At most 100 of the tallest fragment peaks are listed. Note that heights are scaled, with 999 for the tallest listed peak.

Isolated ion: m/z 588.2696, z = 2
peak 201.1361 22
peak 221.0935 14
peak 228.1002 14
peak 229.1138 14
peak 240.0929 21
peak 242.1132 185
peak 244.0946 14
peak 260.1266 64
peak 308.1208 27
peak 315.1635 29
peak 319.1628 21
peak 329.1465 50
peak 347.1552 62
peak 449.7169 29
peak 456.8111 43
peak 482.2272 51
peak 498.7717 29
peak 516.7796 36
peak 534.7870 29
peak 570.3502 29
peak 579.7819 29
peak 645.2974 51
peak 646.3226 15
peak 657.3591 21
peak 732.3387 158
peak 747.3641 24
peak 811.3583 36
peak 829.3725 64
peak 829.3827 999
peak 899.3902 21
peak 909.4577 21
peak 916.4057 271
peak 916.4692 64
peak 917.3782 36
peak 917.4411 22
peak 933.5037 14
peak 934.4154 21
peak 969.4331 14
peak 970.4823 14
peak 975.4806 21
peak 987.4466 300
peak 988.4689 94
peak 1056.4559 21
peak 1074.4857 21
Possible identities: {"TSASPSYSGYR": "secure"}
Chemical formula: C50H74N14O19; Theoretical neutral mass: 1174.5255 Da; Error: -0.7 ppm; Bonds covered: 7 of 10; Precursor neutral mass: 1174.525 Da
Ions assigned: 221.0935: internal GY, 242.1132: b3-H2O+, 260.1266: b3+, 308.1208: internal YSG, 319.1628: a4+, 329.1465: b4-H2O+, 347.1552: b4+, 482.2272: y4+, 645.2974: y5+, 732.3387: y6+, 811.3583: y7-H2O+, 829.3827: y7+, 899.3902: y8-NH3+, 916.4057: y8+, 969.4331: y9-H2O+, 987.4466: y9+, 1056.4559: y10-H2O+, 1074.4857: y10+

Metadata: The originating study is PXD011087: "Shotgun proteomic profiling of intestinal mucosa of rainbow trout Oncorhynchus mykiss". Sampled organism(s): Oncorhynchus mykiss. Sample conditions: material: posterior intestinal mucosa; treatment: mock exposure (sterile tryptic soya broth); time: 3 days post exposure; extract: FASP tryptic digest. Proteolysis was carried out with trypsin. Spectrometer: TripleTOF 5600.